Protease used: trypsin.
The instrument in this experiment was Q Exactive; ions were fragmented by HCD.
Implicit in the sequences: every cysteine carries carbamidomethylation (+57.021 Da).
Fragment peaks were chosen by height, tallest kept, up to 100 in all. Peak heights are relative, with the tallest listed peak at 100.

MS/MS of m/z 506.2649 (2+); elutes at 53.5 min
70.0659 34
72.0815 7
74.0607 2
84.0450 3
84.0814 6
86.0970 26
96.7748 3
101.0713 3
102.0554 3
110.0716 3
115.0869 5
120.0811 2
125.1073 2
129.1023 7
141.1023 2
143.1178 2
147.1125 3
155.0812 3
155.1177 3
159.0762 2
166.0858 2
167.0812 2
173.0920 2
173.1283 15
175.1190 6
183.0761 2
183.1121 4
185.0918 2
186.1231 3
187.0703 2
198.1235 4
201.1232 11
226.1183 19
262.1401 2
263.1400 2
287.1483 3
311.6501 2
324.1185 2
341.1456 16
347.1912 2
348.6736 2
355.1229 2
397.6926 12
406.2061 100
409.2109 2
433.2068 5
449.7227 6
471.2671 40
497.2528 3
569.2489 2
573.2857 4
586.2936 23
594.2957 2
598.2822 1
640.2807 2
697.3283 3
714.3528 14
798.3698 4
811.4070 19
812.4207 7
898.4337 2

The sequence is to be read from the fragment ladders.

With m/z 506.2649 and charge 2+, the precursor has a neutral mass of 1010.515 Da.

y ions read from the C-terminal end; the starting point is water plus a proton (19.018):
y1 175.1190: +156.1012 = R
y ion 471.2671: +296.1481 = an unassigned stretch
y ion 586.2936: +115.0265 = D
y ion 714.3528: +128.0592 = Q
y ion 811.4070: +97.0542 = P
y ion 898.4337: +87.0267 = S
Subtracting the last y ion from MH+: 113.09 = L/I

From these steps alone: LSPQD{296.1481}R. Each L may be isoleucine.

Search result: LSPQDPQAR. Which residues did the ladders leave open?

The gap of 296.1481 is PQA, calculated 296.148.
Whole peptide: calculated 1010.515 Da, measured 1010.515.

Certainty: 99%
Fragment annotation: 70.0659 -> immonium P | 84.0450 -> immonium Q-NH3 | 86.0970 -> immonium L/I | 101.0713 -> immonium Q | 167.0812 -> SP-H2O internal | 173.1283 -> a(2)+ | 175.1190 -> y(1)+ | 183.1121 -> b(2)-H2O+ | 185.0918 -> SP internal | 198.1235 -> PQ-CO internal | 201.1232 -> b(2)+ | 226.1183 -> PQ internal | 341.1456 -> PQD internal | 348.6736 -> y(6)-H2O++ | 397.6926 -> y(7)-NH3++ | 406.2061 -> y(7)++ | 409.2109 -> b(4)-NH3+ | 449.7227 -> y(8)++ | 471.2671 -> y(4)+ | 586.2936 -> y(5)+ | 697.3283 -> y(6)-NH3+ | 714.3528 -> y(6)+ | 811.4070 -> y(7)+ | 898.4337 -> y(8)+